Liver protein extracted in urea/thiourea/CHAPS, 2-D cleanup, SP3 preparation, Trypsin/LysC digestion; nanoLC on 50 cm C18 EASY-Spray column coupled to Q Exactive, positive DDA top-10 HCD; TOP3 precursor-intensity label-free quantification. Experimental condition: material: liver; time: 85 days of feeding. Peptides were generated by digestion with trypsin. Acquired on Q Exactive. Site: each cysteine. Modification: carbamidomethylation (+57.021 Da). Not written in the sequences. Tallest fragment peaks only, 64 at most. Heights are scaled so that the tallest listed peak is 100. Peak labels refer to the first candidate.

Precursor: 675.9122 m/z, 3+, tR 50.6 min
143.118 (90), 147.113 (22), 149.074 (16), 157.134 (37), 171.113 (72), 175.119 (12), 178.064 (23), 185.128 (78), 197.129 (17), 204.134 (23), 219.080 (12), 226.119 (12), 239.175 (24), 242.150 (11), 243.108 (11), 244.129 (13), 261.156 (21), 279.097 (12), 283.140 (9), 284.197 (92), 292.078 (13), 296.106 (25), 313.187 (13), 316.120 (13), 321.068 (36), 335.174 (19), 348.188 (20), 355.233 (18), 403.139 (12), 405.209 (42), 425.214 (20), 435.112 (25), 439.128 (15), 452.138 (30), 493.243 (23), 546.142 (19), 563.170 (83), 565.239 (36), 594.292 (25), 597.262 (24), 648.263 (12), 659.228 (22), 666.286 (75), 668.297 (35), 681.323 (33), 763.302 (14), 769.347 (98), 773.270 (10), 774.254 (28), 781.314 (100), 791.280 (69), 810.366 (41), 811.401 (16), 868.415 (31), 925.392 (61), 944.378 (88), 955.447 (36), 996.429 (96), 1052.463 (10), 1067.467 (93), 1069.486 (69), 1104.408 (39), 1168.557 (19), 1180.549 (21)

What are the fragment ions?
y1	147.11
y2	261.16
y3	348.19
y4	405.21
y5	565.24
y6	666.29
y7	781.31
y8	944.38
y9	1104.41
b2	321.07
b3	435.11
b4	563.17
b6	791.28
y2-NH3	244.13
y7-H2O	763.30
b4-NH3	546.14
b5-NH3	659.23
b6-H2O	773.27
b6-NH3	774.25
internal CNQ	403.14
internal CYD	439.13

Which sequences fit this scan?
CCNQLDMCYDTCGSNK
Probability: 0.99
Close rivals: none
Likely interfering peptide: GILAADESTGTMGK (2+), giving b2 171.11, y2 204.13, b3 284.20, y3 335.17, b4 355.23, y5 493.24, y6 594.29, y7 681.32, y8 810.37, y9 925.39, y10 996.43, y11 1067.47, y12 1180.55